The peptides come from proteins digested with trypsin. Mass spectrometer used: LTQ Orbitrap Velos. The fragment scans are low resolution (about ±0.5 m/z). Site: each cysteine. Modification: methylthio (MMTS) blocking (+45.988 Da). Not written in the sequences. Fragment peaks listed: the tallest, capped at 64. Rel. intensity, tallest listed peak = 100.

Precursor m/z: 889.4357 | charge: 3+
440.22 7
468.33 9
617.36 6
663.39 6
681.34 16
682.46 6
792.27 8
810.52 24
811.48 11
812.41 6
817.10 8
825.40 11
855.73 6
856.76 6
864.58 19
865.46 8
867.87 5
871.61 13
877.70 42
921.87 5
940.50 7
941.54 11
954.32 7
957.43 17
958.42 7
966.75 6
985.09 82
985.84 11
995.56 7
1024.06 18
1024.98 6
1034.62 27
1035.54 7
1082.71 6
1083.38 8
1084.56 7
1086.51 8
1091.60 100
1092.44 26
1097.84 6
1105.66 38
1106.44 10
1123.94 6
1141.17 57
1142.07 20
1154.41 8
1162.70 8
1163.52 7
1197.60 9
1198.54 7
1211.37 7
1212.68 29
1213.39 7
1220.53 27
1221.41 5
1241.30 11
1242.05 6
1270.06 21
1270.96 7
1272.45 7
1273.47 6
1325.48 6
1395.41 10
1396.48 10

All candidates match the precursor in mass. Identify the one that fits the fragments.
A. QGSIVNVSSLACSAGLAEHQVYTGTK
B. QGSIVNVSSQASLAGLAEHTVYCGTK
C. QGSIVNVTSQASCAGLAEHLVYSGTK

QGSIVNVSSQASLAGLAEHTVYCGTK, candidate B.

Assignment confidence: 99%
Interpreted peaks: {"617.36": "y5", "954.32": "y8", "1083.38": "y9", "1154.41": "y10", "1395.41": "y13", "941.54": "y18^2", "985.09": "y19^2", "1034.62": "y20^2", "1091.60": "y21^2", "1141.17": "y22^2", "1197.60": "y23^2", "1241.30": "y24^2", "1270.06": "y25^2", "468.33": "b5-17", "681.34": "b7-17", "682.46": "b7-17 isotope", "1084.56": "y9 isotope", "1396.48": "y13 isotope"}